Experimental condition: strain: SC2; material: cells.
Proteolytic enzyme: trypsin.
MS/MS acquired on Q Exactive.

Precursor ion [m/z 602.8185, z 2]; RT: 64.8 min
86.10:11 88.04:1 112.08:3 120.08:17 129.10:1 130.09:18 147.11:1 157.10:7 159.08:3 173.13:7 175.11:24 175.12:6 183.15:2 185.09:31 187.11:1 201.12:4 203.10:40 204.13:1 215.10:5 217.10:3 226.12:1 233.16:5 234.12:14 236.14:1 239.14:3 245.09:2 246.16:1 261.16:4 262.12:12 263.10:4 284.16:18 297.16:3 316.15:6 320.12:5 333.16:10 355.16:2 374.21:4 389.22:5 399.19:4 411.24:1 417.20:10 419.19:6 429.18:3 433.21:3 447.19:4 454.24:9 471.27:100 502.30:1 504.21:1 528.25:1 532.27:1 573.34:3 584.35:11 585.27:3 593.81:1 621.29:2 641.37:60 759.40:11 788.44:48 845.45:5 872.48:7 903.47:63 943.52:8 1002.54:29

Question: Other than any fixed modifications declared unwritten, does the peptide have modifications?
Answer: Nope.

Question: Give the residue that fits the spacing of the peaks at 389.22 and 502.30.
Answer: gap=113.08; residue=leucine or isoleucine (L/I); residue mass=113.08

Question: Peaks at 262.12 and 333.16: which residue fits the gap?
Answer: Between the peaks lies a gap of 71.04, matching alanine (A), for which the residue mass is 71.04.

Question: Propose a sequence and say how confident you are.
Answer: NFALGEALGQGK
Confidence: 0.99

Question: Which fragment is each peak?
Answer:
imm. L/I	86.10
imm. F	120.08
y1-H2O+	129.10
y1-NH3+	130.09
y1+	147.11
y2-NH3+	187.11
y2+	204.13
a2+	234.12
b2-NH3+	245.09
b2+	262.12
b3+	333.16
y4+	389.22
y5+	502.30
y6+	573.34
prec-H2O++	593.81
y8+	759.40
y9+	872.48
y10+	943.52

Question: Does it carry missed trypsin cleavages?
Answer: None present.

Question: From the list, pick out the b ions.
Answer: b2 and b3.

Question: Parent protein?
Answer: Glycerol-3-phosphate dehydrogenase [NAD(P)+] (gpsA, A0A3G8M3C1, Methylocystis rosea), residues 255 to 266.

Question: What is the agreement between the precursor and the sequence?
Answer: The computed m/z is 602.8197; the error is therefore -1.9 ppm.